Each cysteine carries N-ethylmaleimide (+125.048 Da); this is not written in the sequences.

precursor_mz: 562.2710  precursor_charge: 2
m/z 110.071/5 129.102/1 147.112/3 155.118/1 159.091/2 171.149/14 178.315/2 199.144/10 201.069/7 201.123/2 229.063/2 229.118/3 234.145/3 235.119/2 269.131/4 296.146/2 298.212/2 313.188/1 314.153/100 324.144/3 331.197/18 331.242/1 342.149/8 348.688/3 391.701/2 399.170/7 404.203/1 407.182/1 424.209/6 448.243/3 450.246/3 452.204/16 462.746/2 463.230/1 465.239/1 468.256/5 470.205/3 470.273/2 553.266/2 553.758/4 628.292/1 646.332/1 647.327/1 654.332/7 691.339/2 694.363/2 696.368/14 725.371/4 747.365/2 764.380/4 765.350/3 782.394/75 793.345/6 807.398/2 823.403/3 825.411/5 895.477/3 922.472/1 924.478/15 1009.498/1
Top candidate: CIGAWHPSK
Estimated confidence: 99%
Monoisotopic mass: 1122.5281 Da; Share of listed intensity explained: 73%; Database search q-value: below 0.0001; Neutral mass: 1122.527 Da; Specificity: one end was not made by the enzyme; Residues whose order the peaks leave open: none
Assignments:
mz,ion
147.112,y(1)
234.145,y(2)
331.197,y(3)
468.256,y(4)
654.332,y(5)
725.371,y(6)
782.394,y(7)
391.701,y(7)^2
895.477,y(8)
448.243,y(8)^2
342.149,b(2)
399.170,b(3)
470.205,b(4)
793.345,b(6)
129.102,y(1)-H2O
313.188,y(3)-H2O
450.246,y(4)-H2O
764.380,y(7)-H2O
201.069,a(1)
314.153,a(2)
765.350,a(6)
553.266,precursor-H2O^2
553.758,precursor-NH3^2
235.119,internal HP
324.144,internal WH
452.204,internal GAWH
110.071,imm(H)
159.091,imm(W)

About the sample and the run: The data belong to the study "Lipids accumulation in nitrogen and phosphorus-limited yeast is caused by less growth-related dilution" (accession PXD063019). Species in the dataset: Yarrowia lipolytica and Rhodotorula toruloides. Experimental condition: strain: IFO0880; material: cells; method: label-free data-dependent acquisition, Orbitrap Fusion Lumos. Protein cleavage by trypsin. Fragmentation: HCD.